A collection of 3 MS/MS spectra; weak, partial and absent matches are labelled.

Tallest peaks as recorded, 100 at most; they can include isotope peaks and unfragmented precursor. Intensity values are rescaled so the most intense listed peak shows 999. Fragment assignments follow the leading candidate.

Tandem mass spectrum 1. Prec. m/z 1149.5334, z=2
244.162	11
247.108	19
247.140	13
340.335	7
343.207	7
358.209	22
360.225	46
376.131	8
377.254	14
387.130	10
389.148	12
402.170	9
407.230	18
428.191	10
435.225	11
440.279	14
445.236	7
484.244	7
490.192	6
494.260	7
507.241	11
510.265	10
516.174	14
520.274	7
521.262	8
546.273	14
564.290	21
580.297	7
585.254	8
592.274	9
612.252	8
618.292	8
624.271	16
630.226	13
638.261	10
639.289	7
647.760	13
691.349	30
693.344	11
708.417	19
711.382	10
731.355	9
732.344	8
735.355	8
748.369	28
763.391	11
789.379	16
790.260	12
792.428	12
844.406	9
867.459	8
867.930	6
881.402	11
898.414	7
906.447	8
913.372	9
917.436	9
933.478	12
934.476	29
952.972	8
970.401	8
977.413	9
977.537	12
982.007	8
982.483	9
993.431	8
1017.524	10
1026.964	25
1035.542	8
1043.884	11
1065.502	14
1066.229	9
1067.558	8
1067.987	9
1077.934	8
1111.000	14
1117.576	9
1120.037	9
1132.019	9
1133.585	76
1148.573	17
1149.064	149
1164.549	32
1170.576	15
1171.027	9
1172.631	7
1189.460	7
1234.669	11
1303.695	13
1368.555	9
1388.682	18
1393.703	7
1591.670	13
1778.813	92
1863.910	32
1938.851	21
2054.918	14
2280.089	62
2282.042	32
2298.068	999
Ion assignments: {"244.162": "y2", "247.140": "b2", "358.209": "y3", "360.225": "b3", "881.402": "y15-NH3++", "1067.987": "b18-NH3++", "1591.670": "b13", "1778.813": "y15", "1938.851": "y16", "2054.918": "b17", "2298.068": "prec"}
Candidates, best first:
1. FVLC(cam)PEC(cam)ENPETDLHVNPK, probability 0.90
Modified residues: carbamidomethylation on C4 and carbamidomethylation on C7; Error: +2.9 ppm; Backbone bonds with an ion: 6 of 18; Source protein: Eukaryotic translation initiation factor 5 (EIF5, P55010); Protein's organism: Homo sapiens

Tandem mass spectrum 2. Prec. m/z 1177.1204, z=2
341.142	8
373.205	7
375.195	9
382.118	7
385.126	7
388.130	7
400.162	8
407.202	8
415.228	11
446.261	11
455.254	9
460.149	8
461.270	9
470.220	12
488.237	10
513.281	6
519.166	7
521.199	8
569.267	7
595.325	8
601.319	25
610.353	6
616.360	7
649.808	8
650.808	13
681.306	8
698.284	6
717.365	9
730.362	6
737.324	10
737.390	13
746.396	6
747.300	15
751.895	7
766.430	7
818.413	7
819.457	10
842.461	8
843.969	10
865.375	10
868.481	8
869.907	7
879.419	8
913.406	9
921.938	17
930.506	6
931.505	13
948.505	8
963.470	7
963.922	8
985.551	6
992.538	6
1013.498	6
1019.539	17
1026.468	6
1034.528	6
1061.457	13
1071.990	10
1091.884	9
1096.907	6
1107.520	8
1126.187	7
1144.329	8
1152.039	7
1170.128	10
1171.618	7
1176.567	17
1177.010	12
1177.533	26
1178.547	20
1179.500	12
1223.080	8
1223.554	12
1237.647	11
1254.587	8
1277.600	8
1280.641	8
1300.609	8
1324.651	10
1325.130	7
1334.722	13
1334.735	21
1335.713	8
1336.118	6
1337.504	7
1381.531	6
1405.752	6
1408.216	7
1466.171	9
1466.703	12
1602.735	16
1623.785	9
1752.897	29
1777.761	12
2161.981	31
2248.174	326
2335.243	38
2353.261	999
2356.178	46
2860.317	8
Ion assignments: {"470.220": "b5-H2O", "488.237": "b5", "601.319": "b6", "930.506": "b9-H2O", "948.505": "b9", "1019.539": "b10", "1237.647": "y12", "1334.722": "y13", "1405.752": "y14", "2353.261": "prec"}
Candidates, best first:
1. ISGETIFVTAPHEATAGIIGVNR, probability 0.60
2. other, probability 0.40

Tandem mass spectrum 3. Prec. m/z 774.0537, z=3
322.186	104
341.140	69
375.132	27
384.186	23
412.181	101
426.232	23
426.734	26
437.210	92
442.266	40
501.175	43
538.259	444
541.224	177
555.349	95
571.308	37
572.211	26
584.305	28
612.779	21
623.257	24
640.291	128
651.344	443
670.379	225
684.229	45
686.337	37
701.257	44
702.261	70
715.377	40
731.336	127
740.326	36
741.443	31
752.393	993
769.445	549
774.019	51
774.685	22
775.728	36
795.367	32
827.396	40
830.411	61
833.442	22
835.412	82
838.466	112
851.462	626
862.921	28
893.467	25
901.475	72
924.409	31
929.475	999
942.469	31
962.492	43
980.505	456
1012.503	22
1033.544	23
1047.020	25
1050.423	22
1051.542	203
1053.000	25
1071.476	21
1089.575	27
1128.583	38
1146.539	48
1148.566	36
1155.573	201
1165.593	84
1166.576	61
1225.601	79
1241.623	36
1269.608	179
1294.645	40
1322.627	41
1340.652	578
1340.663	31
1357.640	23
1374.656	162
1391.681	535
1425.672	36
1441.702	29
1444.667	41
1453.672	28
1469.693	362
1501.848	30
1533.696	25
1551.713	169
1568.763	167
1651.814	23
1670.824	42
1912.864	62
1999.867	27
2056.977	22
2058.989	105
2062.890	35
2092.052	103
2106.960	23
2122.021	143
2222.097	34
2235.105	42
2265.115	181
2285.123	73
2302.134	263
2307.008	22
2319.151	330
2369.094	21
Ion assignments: {"322.186": "y2", "375.132": "DVC(cam) internal", "412.181": "PENA internal", "426.232": "y7++", "437.210": "y3", "442.266": "b4", "501.175": "C(cam)PEN internal", "538.259": "y4", "541.224": "PENAE internal", "555.349": "b5", "640.291": "PENAEV internal", "651.344": "y5", "670.379": "b6", "752.393": "y6", "769.445": "b7", "833.442": "y7-H2O", "835.412": "b15++", "851.462": "y7", "901.475": "a8", "929.475": "b8", "942.469": "b17++", "962.492": "y8-H2O", "980.505": "y8", "1033.544": "y9-H2O", "1051.542": "y9", "1053.000": "y18-NH3++", "1148.566": "y10-NH3", "1155.573": "b10", "1165.593": "y10", "1241.623": "a11", "1269.608": "b11", "1322.627": "b12-H2O", "1340.652": "b12", "1374.656": "y12-NH3", "1391.681": "y12", "1441.702": "a13", "1469.693": "b13", "1533.696": "y13-H2O", "1551.713": "y13", "1568.763": "b14", "1651.814": "b15-H2O", "2122.021": "y18"}
Candidates, best first:
1. VVDKIDVC(cam)PENAEVTLTDFR, probability 0.99
Modified residues: carbamidomethylation on C8; Error: -1.0 ppm; Backbone bonds with an ion: 15 of 19; Source protein: Cartilage oligomeric matrix protein (COMP, P49747); Protein's organism: Homo sapiens

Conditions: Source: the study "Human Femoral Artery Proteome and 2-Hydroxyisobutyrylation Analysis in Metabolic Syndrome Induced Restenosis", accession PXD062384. The biological source of the sample is Homo sapiens. Proteins were proteolysed with trypsin. The instrument in this experiment was timsTOF Pro. Multiply charged fragments may be listed at their singly charged m/z, since the data were charge-deconvoluted.